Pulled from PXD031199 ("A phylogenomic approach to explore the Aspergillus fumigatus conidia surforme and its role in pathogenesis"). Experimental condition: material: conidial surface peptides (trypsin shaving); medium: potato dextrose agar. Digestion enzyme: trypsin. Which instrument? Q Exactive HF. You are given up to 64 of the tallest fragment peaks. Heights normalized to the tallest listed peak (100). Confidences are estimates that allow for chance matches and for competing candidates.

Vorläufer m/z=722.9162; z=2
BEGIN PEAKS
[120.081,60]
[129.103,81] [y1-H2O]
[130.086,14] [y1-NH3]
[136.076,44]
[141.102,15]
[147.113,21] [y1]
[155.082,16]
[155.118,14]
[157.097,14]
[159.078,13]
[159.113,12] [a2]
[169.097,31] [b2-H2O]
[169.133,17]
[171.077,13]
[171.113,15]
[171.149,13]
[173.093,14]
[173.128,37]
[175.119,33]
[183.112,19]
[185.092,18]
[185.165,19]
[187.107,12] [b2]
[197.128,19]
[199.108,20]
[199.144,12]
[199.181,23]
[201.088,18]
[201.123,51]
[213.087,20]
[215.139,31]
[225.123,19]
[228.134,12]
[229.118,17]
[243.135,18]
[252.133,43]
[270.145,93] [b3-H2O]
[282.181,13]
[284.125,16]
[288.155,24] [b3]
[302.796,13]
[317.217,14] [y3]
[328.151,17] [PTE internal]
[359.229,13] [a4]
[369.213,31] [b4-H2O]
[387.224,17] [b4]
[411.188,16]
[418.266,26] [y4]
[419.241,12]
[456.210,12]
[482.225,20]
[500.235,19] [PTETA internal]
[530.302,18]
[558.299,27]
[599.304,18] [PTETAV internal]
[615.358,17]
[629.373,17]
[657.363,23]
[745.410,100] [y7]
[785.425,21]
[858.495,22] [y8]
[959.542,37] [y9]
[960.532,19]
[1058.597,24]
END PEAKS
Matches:
1. VSTVVTLPTETAVK [99%]
Modifications: none | Chemical formula: C64H113N15O22 | Monoisotopic mass: 1443.8185 Da | Bond coverage: 9 of 13 | Order not shown by the fragments: V1-S2, P8-E10, A12-V13